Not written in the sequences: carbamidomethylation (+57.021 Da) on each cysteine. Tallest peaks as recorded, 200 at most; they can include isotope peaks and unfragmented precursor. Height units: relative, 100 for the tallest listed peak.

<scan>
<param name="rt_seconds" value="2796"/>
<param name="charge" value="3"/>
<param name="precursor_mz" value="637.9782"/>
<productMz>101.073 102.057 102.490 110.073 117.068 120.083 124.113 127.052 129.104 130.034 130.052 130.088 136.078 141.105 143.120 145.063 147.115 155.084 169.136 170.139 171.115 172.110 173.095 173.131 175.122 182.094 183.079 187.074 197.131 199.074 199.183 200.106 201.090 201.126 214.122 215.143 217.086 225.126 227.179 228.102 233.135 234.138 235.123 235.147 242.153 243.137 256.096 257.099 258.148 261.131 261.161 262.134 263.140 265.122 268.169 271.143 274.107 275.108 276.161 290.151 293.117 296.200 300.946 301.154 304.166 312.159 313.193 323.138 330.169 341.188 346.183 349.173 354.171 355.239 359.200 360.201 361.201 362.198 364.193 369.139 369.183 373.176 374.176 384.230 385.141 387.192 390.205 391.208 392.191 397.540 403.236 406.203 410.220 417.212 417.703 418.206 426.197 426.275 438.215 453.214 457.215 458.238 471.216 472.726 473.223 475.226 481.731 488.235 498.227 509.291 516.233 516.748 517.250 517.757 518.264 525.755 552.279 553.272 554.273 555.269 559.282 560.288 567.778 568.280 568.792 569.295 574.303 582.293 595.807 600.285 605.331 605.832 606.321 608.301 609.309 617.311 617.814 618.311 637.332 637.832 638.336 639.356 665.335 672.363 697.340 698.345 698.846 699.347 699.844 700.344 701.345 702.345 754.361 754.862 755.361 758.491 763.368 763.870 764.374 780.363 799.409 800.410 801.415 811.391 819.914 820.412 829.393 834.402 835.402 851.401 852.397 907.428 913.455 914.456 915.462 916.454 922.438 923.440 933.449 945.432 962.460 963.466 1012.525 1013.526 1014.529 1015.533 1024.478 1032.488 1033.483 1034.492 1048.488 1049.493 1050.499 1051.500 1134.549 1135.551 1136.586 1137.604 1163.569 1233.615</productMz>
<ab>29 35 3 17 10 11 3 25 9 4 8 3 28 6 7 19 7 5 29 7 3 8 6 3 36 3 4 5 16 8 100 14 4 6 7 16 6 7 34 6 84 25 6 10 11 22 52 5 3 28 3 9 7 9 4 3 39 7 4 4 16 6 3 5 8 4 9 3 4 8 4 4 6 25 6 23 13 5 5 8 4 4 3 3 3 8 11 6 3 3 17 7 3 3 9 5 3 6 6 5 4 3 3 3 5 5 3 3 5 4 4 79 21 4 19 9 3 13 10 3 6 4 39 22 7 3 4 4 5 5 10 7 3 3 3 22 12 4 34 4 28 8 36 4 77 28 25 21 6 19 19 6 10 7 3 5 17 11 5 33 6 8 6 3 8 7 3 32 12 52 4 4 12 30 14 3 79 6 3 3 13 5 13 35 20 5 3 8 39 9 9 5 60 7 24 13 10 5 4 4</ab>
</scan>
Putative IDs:
1. GSELEYVTAQHPFYDR, secure
Theoretical neutral mass: 1910.8799 Da
Error: +17.2 ppm
Intensity explained: 32%
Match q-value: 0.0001
Protein match: Isoleucine--tRNA ligase (ileS, A0A1D2JR27)
Assigned peaks:
y5: 697.340
b3-H2O: 256.096
y9^2: 567.778
b3: 274.107
y1: 175.122
immonium E: 102.057
y6: 834.402
immonium Q: 101.073
immonium Y: 136.078
y5 M+1: 698.345
b2-H2O: 127.052
y9: 1134.549
y9^2 M+1: 568.280
y10^2: 617.311
y5 M+2: 699.347
b2: 145.063
immonium H: 110.073
y12^2: 763.368
y7: 962.460
y9 M+1: 1135.551
y10^2 M+1: 617.814
y6 M+1: 835.402
immonium F: 120.083
y12^2 M+1: 763.870
a2: 117.068
y12-H2O^2: 754.361
y6^2: 417.703
b4: 387.192
y13^2: 819.914
b3 M+1: 275.108
y12-H2O^2 M+1: 754.862
int LEY: 406.203
y13^2 M+1: 820.412
a4: 359.200
int TAQH: 438.215
y7 M+1: 963.466
b3-H2O M+1: 257.099
y3: 453.214
y7-NH3^2: 473.223
b5-H2O: 498.227
y12^2 M+2: 764.374
y6^2 M+1: 418.206
int TAQ: 301.154
y4: 600.285
int YVT: 364.193
y2: 290.151
int YVT-H2O: 346.183
b5: 516.233
y10: 1233.615
int SEL-H2O: 312.159
b4-H2O: 369.183
int SEL: 330.169
y10^2 M+2: 618.311
y5^2: 349.173
y7-H2O^2: 472.726
y7-NH3: 945.432
y13-NH3^2: 811.391
y12-H2O^2 M+2: 755.361
y7^2: 481.731
Apparently also in the isolation window: M(ox)IVNVFYNEK (2+), giving y1 147.115, b2 261.131, y2 276.161, b3 360.201, y3 390.205, y4 553.272, y5 700.344, y6 799.409, y7 913.455, y8 1012.525

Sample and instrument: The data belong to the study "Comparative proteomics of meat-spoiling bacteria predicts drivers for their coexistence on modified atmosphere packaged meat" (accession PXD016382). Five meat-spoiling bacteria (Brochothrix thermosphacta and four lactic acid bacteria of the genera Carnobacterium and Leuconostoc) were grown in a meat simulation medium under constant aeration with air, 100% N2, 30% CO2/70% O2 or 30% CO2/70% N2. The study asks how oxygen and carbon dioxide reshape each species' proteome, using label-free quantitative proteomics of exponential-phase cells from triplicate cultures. Sample details: material: bacterial cells; medium: meat simulation medium; time: exponential growth phase. The protease here was trypsin. Precursors were fragmented using HCD; instrument: Q Exactive HF-X.